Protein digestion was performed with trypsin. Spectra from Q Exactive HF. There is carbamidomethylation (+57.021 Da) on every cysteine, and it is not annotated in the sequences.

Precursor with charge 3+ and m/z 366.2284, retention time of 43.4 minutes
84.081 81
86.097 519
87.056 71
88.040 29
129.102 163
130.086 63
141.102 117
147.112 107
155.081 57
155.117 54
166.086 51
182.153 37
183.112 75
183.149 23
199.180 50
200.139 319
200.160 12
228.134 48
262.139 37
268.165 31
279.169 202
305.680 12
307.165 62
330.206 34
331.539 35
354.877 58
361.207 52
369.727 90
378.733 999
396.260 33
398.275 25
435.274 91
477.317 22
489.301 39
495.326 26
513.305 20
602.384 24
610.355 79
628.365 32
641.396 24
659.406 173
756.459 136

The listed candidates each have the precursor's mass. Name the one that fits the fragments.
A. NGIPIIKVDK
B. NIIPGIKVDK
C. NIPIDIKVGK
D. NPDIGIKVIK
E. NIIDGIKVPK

B, NIIPGIKVDK. Matched b and y ions by option: 5 for A, 11 for B, 5 for C, 1 for D and 5 for E.

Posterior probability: 0.99
Marked peaks: 378.733 [y7²⁺], 86.097 [Imm-L/I], 200.139 [a2], 659.406 [y6], 129.102 [y1-H2O], 756.459 [y7], 147.112 [y1], 435.274 [y8²⁺], 369.727 [y7-H2O²⁺], 84.081 [Imm-K-NH3], 610.355 [PGIKVD internal], 87.056 [a1], 130.086 [y1-NH3], 155.081 [PG internal], 361.207 [y3], 228.134 [b2], 489.301 [y4], 262.139 [y2], 330.206 [y6²⁺], 396.260 [PGIK internal], 268.165 [IPG internal], 88.040 [Imm-D], 495.326 [PGIKV internal], 398.275 [GIKV internal], 602.384 [y5], 641.396 [y6-H2O]